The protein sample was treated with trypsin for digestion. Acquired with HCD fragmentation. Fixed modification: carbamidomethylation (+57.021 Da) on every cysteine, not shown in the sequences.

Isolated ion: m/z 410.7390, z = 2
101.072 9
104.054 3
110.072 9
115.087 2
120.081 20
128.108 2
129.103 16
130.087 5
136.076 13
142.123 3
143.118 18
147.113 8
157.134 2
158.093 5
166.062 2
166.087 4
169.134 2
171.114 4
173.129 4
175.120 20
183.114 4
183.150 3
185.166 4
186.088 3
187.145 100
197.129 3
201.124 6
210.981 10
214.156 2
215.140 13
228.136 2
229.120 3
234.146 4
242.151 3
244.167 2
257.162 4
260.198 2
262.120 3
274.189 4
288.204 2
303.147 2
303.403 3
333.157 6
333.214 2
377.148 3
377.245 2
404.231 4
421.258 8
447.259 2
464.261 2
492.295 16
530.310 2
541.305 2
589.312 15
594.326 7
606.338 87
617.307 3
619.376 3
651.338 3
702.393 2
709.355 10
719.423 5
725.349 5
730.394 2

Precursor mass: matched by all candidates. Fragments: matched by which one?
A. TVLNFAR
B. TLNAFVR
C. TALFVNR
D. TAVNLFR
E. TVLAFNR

Pick B, TLNAFVR. b and y ions that find a matching peak: 3 for A, 7 for B, 2 for C, 2 for D and 3 for E.

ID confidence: high
Assigned peaks: y(1)+ 175.120, y(2)+ 274.189, y(3)+ 421.258, y(4)+ 492.295, y(5)+ 606.338, y(6)+ 719.423, b(2)+ 215.140, y(1)-NH3+ 158.093, y(2)-NH3+ 257.162, y(3)-NH3+ 404.231, y(5)-NH3+ 589.312, y(6)-NH3+ 702.393, b(2)-H2O+ 197.129, a(2)+ 187.145, NA internal 186.088, LN internal 228.136, NAF internal 333.157, immonium F 120.081